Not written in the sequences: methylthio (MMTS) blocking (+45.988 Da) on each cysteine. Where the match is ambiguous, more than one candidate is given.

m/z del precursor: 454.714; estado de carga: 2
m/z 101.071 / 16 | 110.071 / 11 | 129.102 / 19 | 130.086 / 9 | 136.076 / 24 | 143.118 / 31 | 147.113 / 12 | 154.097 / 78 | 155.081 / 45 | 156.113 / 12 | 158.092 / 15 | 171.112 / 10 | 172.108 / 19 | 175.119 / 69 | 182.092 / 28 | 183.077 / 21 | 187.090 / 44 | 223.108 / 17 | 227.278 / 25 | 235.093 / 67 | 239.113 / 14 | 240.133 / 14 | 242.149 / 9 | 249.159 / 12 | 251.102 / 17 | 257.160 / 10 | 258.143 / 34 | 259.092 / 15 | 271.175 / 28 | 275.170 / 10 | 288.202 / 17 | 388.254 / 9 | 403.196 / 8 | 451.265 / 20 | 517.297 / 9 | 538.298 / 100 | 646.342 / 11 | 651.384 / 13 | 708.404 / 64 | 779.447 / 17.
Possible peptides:
#1 CLEELQK	0.99
Mods: only the fixed ones
Formula: C37H65N9O13S2
Backbone bonds with an ion: 5 of 6
Taxon: Homo sapiens
Marked peaks: a2+ (235.093), y2-NH3+ (258.143), y1-H2O+ (129.102), immonium Q (101.071), y1+ (147.113), y5+ (646.342), y2-H2O+ (257.160), y2+ (275.170), y1-NH3+ (130.086), y3+ (388.254), y4+ (517.297)

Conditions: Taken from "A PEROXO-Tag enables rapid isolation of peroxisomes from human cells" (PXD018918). In terms of species, the sample is from Homo sapiens. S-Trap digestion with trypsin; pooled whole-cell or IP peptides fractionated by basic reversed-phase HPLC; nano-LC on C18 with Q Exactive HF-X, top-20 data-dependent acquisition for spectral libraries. Recorded for this sample: strain: HEK293T; material: whole-cell lysate; extract: none (whole-cell digest); pool: Control-PEROXO and HA-PEROXO cells combined, high pH fractionated. Protein cleavage by trypsin. Acquired on Q Exactive HF-X.